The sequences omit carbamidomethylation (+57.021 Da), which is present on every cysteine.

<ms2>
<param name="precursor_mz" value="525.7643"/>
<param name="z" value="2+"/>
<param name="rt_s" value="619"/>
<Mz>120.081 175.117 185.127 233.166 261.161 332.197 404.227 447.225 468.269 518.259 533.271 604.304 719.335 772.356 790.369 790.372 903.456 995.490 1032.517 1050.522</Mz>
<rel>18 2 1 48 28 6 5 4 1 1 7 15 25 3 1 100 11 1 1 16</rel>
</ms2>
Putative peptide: FLADAETQR - 75%; alternatively FIADAETQR - 20%
The sequence fits with Ile and with Leu.
Precursor neutral mass: 1049.514 Da
Assignments for the first candidate:
120.08 → Imm-F
175.12 → y1
185.13 → int. LA
233.17 → a2
261.16 → b2
332.20 → b3
404.23 → y3
447.23 → b4
518.26 → b5
533.27 → y4
604.30 → y5
719.34 → y6
772.36 → y7-H2O
790.37 → y7
903.46 → y8
1050.52 → precursor

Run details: Sample conditions: organism: Schwanniomyces etchellsii; strain: CECT 11406; material: yeast cells. The proteins had been digested by trypsin. The instrument in this experiment was TripleTOF 6600+.